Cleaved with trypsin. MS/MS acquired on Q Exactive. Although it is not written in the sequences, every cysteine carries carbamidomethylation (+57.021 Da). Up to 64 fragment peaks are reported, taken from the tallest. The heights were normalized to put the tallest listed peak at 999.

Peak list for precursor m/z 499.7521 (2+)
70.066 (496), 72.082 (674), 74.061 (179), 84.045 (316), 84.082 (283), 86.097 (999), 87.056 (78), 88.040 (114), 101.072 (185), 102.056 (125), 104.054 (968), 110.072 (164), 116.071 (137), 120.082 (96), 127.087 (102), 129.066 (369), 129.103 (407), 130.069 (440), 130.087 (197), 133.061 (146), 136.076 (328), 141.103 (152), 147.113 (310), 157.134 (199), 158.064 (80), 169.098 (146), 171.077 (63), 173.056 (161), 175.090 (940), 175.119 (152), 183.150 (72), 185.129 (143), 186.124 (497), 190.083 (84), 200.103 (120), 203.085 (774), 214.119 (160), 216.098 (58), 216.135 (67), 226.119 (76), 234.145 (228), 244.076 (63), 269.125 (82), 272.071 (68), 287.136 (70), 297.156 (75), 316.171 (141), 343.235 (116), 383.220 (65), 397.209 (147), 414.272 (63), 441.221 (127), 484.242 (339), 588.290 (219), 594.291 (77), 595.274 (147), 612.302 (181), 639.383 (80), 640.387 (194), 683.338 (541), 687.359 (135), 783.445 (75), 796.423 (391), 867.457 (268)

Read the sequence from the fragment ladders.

Neutral precursor mass: 997.490 Da, from m/z 499.7521 at charge 2+.

With water plus a proton (19.018) as the starting point, the y ladder from the C-terminus reads:
y1 147.113: +128.095 = K
y2 234.145: +87.032 = S
y3 397.209: +163.064 = Y
y4 484.242: +87.033 = S
y5 612.302: +128.060 = Q
y6 683.338: +71.036 = A
y7 796.423: +113.085 = L/I
y8 867.457: +71.034 = A
From: last y ion; to: whole peptide (MH+); difference: 131.04 = M

Beginning at a proton (1.007), read the b ions from the N-terminus:
b2 203.085: +202.078 = a gap that fits A + M, or D + S, or T + T (order open)
b3 316.171: +113.086 = L/I

Record: peptide MALAQSYSK, matched; mass 997.490 Da, calculated. The masses do not tell L from I, so that choice is not read from the ladders.

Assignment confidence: near certain, 99%
Fragment matches:
imm. Q-NH3 84.05
imm. K-NH3 84.08
imm. L/I 86.10
imm. Q 101.07
imm. M 104.05
y1-H2O 129.10
y1-NH3 130.09
imm. Y 136.08
y1 147.11
internal AL-CO 157.13
a2 175.09
internal AL 185.13
internal AQ 200.10
b2 203.09
internal QS 216.10
y2-H2O 216.14
y2 234.15
internal AQS-H2O 269.13
internal AQS 287.14
b3 316.17
y3 397.21
y4 484.24
y5-H2O 594.29
y5-NH3 595.27
y5 612.30
y6 683.34
y7 796.42
y8 867.46